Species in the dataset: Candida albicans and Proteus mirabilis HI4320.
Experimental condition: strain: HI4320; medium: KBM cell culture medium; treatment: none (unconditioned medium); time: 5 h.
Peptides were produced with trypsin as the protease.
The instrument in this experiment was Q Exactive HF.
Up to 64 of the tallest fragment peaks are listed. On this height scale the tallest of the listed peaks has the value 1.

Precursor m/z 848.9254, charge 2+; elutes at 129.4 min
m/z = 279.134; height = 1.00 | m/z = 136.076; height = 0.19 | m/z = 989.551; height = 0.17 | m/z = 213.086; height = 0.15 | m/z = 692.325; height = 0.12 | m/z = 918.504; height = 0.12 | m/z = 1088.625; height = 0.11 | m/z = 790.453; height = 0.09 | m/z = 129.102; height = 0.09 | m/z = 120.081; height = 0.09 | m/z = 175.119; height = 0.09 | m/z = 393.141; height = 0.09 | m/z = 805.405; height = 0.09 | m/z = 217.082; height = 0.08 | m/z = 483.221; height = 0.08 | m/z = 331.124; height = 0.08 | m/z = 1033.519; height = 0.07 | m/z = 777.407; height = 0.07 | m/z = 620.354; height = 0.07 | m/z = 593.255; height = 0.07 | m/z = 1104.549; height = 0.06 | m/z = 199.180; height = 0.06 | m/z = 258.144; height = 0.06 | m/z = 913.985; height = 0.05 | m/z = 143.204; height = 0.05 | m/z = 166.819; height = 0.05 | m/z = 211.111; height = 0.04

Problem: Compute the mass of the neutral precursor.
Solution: 1695.836 Da, found by subtracting 1.00728 from the m/z and multiplying the difference by 2.

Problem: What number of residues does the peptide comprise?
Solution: 15 residues in total.

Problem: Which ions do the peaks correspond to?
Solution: 279.134: y2 +PY, 258.144: b2 +KE, 593.255: b5 +GYD, 692.325: b6 +V, 805.405: b7 +I, 1033.519: b9 +LD, 1104.549: b10 +A, 136.076: imm. Y

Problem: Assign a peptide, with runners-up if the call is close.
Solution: KEGYDVILDANTVPY (99%)

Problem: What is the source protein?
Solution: Chaperone protein Skp (ompH, B4F261, Proteus mirabilis), residues 135 to 149.

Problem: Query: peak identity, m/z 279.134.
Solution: Peak at m/z 279.134, assigned y2: the last 2 residues (PY), charge 1+.

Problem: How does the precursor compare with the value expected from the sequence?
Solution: Calculated m/z 848.9251 implies an error of +0.4 ppm.

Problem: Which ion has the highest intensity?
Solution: m/z 279.134 is y2: the last 2 residues (PY), charge 1+.